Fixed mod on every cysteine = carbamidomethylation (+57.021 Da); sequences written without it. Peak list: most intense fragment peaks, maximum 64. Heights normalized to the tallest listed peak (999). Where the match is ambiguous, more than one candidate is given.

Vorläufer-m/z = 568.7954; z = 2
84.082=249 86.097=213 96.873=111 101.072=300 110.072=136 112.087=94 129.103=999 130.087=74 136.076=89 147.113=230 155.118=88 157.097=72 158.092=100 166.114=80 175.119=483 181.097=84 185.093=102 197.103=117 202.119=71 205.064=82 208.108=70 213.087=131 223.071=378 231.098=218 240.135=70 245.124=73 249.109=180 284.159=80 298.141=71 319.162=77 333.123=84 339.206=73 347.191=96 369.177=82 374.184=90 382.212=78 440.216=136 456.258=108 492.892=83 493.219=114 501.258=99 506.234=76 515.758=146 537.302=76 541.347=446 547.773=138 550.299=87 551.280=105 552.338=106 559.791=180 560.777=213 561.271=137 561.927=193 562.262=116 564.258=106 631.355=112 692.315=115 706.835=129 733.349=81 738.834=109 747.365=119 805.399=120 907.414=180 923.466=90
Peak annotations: y1 (175.119), y5 (631.355), y7 (923.466), b4 (506.234), y1-NH3 (158.092), y2-NH3 (245.124), b2-NH3 (197.103), precursor-H2O++ (559.791), immonium L/I (86.097), immonium Q (101.072), immonium R-NH3 (112.087), immonium Y (136.076)
Top hit: GRYEQQISR [90%]
Mods: none; Monoisotopic mass: 1135.5734 Da; Matched intensity: 21%; Bonds covered: 3 of 8; Neutral mass: 1135.576 Da; Residues whose order the peaks leave open: G1-R2, Y3-E4, Q5-S8

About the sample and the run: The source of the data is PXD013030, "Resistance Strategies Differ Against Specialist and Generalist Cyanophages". Conditions of this sample: organism: Synechococcus; treatment: cyanophage infection. Enzyme used for proteolysis: trypsin. The fragmentation method was HCD, and the measurements were made on Q Exactive.